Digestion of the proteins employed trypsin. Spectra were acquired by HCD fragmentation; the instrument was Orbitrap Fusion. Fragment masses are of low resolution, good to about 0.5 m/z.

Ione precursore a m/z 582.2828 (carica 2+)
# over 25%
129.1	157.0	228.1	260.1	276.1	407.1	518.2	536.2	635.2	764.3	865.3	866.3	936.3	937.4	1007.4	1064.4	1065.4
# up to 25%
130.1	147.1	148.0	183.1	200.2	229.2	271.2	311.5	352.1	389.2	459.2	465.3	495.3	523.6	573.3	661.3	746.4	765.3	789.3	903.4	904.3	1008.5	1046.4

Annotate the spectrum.
y1 +E 148.0
y2 +K 276.1
y3 +M 407.1
y4 +E 536.2
y5 +V 635.2
y6 +E 764.3
y7 +T 865.3
y8 +A 936.3
y9 +A 1007.4
y10 +G 1064.4
b2 +VG 157.0
b3 +A 228.1
y3-H2O 389.2
y4-H2O 518.2
y9-H2O^2 495.3
y10-H2O 1046.4
a2 129.1
a3 200.2
a4 271.2
precursor-H2O^2 573.3
y6 13C 765.3
y7 13C 866.3
y8 13C 937.4
y9 13C 1008.5
y10 13C 1065.4

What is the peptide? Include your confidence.
1) VGAATEVEMKE, confident, 99%

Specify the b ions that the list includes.
b2 and b3.

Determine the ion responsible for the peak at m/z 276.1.
The peak at m/z 276.1 is the ion y2, which here means the last 2 residues (KE), charge 1+.

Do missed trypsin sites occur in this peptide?
Total missed: 1 (after K10).

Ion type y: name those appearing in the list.
y1, y2, y3, y4, y5, y6, y7, y8, y9 and y10.